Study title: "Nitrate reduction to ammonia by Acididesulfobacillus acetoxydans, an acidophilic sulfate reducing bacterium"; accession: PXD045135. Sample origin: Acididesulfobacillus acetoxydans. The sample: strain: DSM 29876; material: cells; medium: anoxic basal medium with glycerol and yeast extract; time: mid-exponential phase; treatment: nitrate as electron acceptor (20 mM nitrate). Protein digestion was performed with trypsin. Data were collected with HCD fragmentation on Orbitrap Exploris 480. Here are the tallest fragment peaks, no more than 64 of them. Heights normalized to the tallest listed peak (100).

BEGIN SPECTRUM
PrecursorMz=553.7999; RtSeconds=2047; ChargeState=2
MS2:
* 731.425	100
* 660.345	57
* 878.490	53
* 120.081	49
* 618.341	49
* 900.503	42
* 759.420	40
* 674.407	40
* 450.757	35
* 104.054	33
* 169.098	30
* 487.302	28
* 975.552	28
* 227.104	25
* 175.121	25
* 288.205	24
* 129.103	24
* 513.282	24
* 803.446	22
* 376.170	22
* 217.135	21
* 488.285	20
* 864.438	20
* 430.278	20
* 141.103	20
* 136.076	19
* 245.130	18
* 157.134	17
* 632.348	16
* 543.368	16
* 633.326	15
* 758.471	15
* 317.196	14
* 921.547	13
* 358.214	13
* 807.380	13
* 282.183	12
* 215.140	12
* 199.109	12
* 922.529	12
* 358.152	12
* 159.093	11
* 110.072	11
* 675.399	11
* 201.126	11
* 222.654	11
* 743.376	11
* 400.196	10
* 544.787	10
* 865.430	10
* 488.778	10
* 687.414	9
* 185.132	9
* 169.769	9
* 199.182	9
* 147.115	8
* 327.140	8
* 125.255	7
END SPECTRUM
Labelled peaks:
| m/z | ion |
|---|---|
| 175.121 | y(1) |
| 487.302 | y(4) |
| 618.341 | y(5) |
| 731.425 | y(6) |
| 878.490 | y(7) |
| 975.552 | y(8) |
| 488.285 | y(8)^2 |
| 376.170 | b(3) |
| 358.152 | b(3)-H2O |
| 544.787 | prec-H2O^2 |
| 358.214 | internal-PFL |
| 104.054 | imm M |
| 120.081 | imm F |
Call: MPFLMALQR, probability 0.99
Theoretical neutral mass: 1105.5776 Da
Error: +6.9 ppm
Cleavages seen: 6 of 8
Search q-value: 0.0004
Source protein: Glycosyl transferase (DEACI_0993, A0A8S0X3S9)
Taxon: Acididesulfobacillus acetoxydans
Observed mass: 1105.585 Da
Apparently also in the isolation window: RNEIFVPEMLIAAR [z=3] - y(3) 317.196, b(3) 400.196, y(4) 430.278, b(4) 513.282, y(5) 543.368, b(5) 660.345, y(6) 674.407, b(6) 759.420, y(7) 803.446, y(8) 900.503